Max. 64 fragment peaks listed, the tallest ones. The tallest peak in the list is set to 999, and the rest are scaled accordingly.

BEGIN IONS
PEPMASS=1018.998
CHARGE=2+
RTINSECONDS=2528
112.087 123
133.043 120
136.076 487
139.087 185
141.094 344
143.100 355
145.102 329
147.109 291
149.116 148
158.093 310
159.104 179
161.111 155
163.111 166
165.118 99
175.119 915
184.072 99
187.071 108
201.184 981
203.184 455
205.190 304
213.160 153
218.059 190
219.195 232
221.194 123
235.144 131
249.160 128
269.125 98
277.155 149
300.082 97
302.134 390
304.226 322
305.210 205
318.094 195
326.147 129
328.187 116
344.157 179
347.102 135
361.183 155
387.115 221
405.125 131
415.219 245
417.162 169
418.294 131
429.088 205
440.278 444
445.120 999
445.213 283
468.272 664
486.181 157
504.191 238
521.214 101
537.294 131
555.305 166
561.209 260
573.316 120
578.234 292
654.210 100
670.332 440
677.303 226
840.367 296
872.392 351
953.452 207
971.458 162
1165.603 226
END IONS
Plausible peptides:
- (itraq8)-YSN(deam)SDVIIYVGC(cam)GER | 98%
Modified residues: an iTRAQ 8-plex tag on the N-terminus, deamidation on N3 and carbamidomethylation on C12; Intensity explained: 50%; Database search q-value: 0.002; Protein match: V-type proton ATPase catalytic subunit A (Atp6v1a, A0A1W2Q641); Protein positions: 312-326
Peak annotations: 112.087 -> R-NH3 immonium; 133.043 -> C(cam) immonium; 136.076 -> Y immonium; 158.093 -> y(1)-NH3; 175.119 -> y(1); 300.082 -> internal N(deam)SD-H2O; 302.134 -> internal SDV; 305.210 -> whole tag; 318.094 -> internal N(deam)SD; 328.187 -> internal DVI; 344.157 -> y(3)-NH3; 347.102 -> internal C(cam)GE; 361.183 -> y(3); 405.125 -> internal SN(deam)SD; 415.219 -> internal SDVI; 417.162 -> internal N(deam)SDV; 440.278 -> a(1); 468.272 -> b(1); 504.191 -> y(4)-NH3; 521.214 -> y(4); 537.294 -> b(2)-H2O; 555.305 -> b(2); 561.209 -> y(5)-NH3; 578.234 -> y(5); 670.332 -> b(3); 677.303 -> y(6); 840.367 -> y(7); 872.392 -> b(5); 953.452 -> y(8); 971.458 -> b(6); 1165.603 -> y(10)

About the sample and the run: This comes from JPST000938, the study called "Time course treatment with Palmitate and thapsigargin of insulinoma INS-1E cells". Organism(s): Rattus rattus. The sample: material: INS-1E insulinoma cells; strain: INS-1E. The proteins were cleaved with trypsin. Note that the data were acquired on LTQ Orbitrap Velos with HCD fragmentation.